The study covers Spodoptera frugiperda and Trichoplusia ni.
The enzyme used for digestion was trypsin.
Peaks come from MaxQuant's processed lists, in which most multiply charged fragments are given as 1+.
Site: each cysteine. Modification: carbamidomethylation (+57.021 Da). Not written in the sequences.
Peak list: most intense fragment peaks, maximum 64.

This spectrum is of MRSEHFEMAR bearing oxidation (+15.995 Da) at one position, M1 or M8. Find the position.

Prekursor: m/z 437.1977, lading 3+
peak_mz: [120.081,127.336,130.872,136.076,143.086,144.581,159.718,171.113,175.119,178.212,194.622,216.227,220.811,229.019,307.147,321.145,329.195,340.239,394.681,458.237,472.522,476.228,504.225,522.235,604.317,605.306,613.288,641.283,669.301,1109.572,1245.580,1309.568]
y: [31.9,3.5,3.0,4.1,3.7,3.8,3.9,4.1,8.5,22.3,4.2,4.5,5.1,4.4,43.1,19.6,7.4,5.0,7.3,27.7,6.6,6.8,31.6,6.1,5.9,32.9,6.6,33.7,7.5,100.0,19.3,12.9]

The ion evidence from b_5++ at 321.145, b_4 at 504.225 and b_5 at 641.283 matches a modified M8 and not a modification on M1. The site is M8, that is, MRSEHFEM(+15.99)AR.

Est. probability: 99%
Assignments: 175.119 (y_1) | 522.235 (y_4) | 669.301 (y_5) | 144.581 (b_2++) | 504.225 (b_4) | 641.283 (b_5) | 321.145 (b_5++) | 394.681 (b_6++) | 329.195 (y_3-CH4SO) | 458.237 (y_4-CH4SO) | 605.306 (y_5-CH4SO) | 476.228 (a_4) | 613.288 (a_5) | 120.081 (immonium F)